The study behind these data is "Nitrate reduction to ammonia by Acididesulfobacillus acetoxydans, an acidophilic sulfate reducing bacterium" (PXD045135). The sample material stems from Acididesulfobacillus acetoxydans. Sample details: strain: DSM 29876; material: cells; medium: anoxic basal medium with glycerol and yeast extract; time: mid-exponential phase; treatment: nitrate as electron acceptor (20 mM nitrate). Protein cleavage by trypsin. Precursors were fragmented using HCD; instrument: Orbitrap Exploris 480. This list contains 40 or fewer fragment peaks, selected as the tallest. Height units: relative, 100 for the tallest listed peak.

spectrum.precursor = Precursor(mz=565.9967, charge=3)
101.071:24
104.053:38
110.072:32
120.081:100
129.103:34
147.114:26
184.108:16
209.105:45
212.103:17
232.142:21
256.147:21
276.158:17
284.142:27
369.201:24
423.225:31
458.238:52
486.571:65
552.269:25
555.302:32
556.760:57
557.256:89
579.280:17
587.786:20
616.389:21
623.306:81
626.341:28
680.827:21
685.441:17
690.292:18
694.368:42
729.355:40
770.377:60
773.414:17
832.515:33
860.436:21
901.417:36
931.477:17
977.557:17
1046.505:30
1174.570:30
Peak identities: 232.142: y(2), 458.238: y(4), 694.368: y(6), 977.557: y(9), 209.105: b(2), 110.072: immonium H
Possible sequences:
1. AHNIVALGLIHVPEGR, 0.90
Formula: C76H126N24O20
Mass error: +6.0 ppm
Backbone bonds with an ion: 5 of 15
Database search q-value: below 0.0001
Protein: ABC transporter (DEACI_1616, A0A8S0VWK1)
Species: Acididesulfobacillus acetoxydans
Observed mass: 1694.968 Da
Stretches of unproven order: A1-H2, N3-L7, G8-I10, H11-V12, P13-E14, G15-R16
Likely interfering peptide: QTMFAEFEK, charge 2, m/z 565.77; its peaks: 147.114: y(1), 276.158: y(2), 423.225: y(3), 552.269: y(4), 623.306: y(5), 770.377: y(6), 901.417: y(7)